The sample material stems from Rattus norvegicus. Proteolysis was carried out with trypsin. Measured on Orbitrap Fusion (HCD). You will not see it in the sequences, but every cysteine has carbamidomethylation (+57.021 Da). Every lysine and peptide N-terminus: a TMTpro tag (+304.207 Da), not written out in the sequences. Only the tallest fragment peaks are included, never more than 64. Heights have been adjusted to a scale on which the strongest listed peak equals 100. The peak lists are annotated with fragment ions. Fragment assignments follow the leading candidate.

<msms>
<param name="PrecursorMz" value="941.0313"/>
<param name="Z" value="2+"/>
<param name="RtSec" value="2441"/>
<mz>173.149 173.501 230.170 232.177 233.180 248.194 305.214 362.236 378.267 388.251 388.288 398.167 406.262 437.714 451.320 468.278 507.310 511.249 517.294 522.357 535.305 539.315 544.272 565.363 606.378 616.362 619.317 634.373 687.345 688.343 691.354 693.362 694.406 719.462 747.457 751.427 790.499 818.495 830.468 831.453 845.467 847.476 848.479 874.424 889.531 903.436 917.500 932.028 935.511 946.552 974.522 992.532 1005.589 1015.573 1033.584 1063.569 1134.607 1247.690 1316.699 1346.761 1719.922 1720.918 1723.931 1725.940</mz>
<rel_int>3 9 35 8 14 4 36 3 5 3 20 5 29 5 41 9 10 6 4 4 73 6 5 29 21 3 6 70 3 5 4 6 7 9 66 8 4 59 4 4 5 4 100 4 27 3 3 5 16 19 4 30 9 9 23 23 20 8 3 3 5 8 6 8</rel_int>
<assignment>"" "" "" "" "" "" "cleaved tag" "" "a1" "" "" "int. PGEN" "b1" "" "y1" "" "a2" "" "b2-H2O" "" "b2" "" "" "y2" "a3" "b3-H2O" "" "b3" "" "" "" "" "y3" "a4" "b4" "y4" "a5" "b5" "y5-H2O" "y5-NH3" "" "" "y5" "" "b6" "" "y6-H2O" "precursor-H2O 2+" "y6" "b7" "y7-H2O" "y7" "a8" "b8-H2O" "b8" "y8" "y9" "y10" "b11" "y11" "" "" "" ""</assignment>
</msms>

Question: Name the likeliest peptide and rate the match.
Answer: TEVLAAGSPGENK
ID confidence: 0.99

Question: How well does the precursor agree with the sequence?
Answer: Taking 941.0323 as the calculated m/z, the error equals -1.1 ppm.